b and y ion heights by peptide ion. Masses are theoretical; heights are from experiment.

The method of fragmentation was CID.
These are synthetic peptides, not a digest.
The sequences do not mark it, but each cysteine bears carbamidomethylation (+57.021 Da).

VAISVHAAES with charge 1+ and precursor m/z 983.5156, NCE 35
470.297 3 b5
514.226 12 y5
607.356 12 b6
613.294 4 y6
678.393 28 b7
700.326 7 y7
749.430 30 b8
813.410 5 y8
878.473 100 b9

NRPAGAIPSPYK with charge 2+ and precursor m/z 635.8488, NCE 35
271.151 10 b2
310.176 3 y2
389.222 6 b8 2+
407.229 37 y3
416.732 3 y8 2+
439.241 2 b4
494.261 5 y4
500.777 3 y10 2+
562.796 2 b11 2+
567.300 11 b6
578.827 9 y11 2+
591.314 58 y5
680.384 100 b7
704.398 5 y6
775.435 1 y7
777.437 4 b8
832.456 4 y8
864.469 49 b9
1000.546 30 y10
1124.585 18 b11

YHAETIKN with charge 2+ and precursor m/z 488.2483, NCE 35
251.108 2 b4 2+
261.156 13 y2
301.130 100 b2
301.632 18 b5 2+
372.167 15 b3
374.240 3 y3
406.717 30 y7 2+
422.222 8 b7 2+
475.287 9 y4
501.209 7 b4
602.257 4 b5
604.330 12 y5
675.367 95 y6
715.341 58 b6
843.436 20 b7